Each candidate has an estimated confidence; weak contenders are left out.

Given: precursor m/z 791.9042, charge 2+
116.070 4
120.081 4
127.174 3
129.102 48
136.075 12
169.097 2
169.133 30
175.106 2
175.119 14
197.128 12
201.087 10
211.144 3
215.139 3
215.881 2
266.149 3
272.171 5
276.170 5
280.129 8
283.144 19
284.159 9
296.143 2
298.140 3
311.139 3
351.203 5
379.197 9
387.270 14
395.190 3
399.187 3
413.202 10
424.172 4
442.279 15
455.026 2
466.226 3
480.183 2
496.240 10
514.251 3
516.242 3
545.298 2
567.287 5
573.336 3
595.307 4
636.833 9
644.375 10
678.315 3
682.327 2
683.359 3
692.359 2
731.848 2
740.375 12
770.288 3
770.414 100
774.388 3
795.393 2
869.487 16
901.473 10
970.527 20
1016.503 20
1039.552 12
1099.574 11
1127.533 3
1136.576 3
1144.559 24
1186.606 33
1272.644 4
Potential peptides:
- YFKQDQEAADLVR | 0.90
Modified residues: none
Elemental formula: C70H107N19O23
Calculated mass: 1581.7787 Da
Error: +9.6 ppm
Share of listed intensity explained: 26%
Bond coverage: 8 of 12
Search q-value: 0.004
Neutral mass: 1581.794 Da
Cleavage: one end was not made by the enzyme
Residues whose order the peaks leave open: Y1-F2, Q6-E7, A9-D10, L11-V12
Labelled peaks:
mz,ion
120.08,F immonium
136.08,Y immonium
175.12,y1
283.14,a2
311.14,b2
387.27,y3
567.29,b4
573.34,y5
636.83,y11 2+
644.38,y6
682.33,b5
901.47,y8
1016.50,y9
1127.53,y10-NH3
1144.56,y10
1272.64,y11

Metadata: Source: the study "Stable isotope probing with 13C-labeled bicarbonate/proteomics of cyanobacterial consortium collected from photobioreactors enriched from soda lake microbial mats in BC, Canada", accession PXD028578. The biological source of the sample is Phormidium sp. OSCR. Conditions of this sample: material: cell pellet; treatment: 13C-bicarbonate (2% 13C); setting: stirred photobioreactor, 16:8 h light:dark. Protease used: trypsin. The peptide ions were fragmented by HCD; the mass spectrometer was Q Exactive.